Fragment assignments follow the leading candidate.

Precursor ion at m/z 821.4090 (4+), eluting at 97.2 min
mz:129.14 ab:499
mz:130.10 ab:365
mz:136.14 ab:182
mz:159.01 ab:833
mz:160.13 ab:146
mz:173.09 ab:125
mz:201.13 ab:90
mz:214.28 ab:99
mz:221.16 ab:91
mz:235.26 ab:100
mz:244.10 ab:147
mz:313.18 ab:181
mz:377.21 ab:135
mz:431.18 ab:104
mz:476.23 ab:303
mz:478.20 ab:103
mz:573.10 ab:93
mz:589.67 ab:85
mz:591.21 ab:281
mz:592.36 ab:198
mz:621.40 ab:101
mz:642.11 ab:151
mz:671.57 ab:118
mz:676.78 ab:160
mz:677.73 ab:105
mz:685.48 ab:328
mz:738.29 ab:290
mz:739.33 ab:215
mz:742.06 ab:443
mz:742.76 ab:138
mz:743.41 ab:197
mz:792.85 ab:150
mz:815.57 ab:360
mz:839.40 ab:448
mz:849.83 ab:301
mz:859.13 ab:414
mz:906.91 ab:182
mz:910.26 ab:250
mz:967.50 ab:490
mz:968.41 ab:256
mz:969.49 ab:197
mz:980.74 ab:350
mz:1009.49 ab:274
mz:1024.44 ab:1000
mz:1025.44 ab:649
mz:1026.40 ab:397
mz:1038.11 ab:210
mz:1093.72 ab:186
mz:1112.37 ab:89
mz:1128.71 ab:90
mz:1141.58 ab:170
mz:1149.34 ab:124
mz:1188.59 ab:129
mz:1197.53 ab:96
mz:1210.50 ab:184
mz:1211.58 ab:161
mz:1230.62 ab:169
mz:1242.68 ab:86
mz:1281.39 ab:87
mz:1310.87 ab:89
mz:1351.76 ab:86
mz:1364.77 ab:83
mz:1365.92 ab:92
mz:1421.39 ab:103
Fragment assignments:
- 377.21: y(3)
- 476.23: y(4)
- 591.21: y(5)
- 738.29: y(6)
- 839.40: y(7)
- 910.26: y(8)
- 967.50: y(9)
- 1024.44: y(10)
- 1210.50: y(11)
- 313.18: b(3)
- 743.41: b(7)
- 1141.58: b(10)
- 685.48: b(12)^2
- 742.06: b(13)^2
- 815.57: b(14)^2
- 859.13: b(15)^2
- 906.91: b(16)-NH3^2 or b(16)-H2O^2
- 159.01: imm W
- 968.41: y(9) isotope
- 1025.44: y(10) isotope
- 1211.58: y(11) isotope
Sequence: KIAPFVSHNFNNLFSLENWGGATFDVAMR, probability 99%
Calculated monoisotopic mass: 3281.6080 Da
Bond coverage: 16 of 28
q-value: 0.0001
Neutral mass: 3281.607 Da

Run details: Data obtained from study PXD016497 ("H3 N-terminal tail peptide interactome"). Organism: Xenopus laevis. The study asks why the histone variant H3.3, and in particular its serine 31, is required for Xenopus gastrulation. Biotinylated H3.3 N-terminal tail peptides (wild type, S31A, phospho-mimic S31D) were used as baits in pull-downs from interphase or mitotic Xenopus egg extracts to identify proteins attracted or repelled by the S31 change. The sample: material: egg extract; extract: biotinylated H3.3 N-terminal tail peptide pull-down, streptavidin beads. Protease for the digest: trypsin. These are HCD spectra acquired on Orbitrap Fusion. The fragment scans are low resolution (about ±0.5 m/z).